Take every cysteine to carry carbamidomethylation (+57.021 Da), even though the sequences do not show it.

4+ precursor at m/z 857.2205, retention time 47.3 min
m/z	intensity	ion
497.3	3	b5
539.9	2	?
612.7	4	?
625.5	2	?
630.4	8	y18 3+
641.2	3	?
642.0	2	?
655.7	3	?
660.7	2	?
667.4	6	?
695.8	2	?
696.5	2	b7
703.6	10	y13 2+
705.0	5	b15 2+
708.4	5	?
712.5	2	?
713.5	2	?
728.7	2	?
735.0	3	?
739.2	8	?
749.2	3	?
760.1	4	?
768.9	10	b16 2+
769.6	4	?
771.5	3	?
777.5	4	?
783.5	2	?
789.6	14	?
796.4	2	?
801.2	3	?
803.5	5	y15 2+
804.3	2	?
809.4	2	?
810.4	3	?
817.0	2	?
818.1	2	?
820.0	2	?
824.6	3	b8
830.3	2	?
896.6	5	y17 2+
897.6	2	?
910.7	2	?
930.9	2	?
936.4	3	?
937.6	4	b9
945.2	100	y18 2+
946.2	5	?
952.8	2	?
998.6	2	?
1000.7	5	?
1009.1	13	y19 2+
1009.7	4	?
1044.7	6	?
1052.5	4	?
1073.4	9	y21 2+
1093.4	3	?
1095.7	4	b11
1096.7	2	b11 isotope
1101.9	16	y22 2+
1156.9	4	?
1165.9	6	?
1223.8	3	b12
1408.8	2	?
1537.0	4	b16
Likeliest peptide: KILAAQAQLSAQGGAQPSVEAPAPPRPTATQLTR picked at isotope +1
Posterior probability: 90%
Formula: C148H250N46O47 | Explained intensity: 58% | Protein's organism: Mus musculus | Order not fixed by the main ion series: K1-A5, Q6-A7, S10-A11, G14-A15, S18-V19, E20-A21, P22-R34

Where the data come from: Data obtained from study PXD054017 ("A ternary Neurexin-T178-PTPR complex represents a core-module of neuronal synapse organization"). Species in the dataset: Mus musculus and Rattus norvegicus. Digest: trypsin. Fragment tolerance: 0.5 m/z.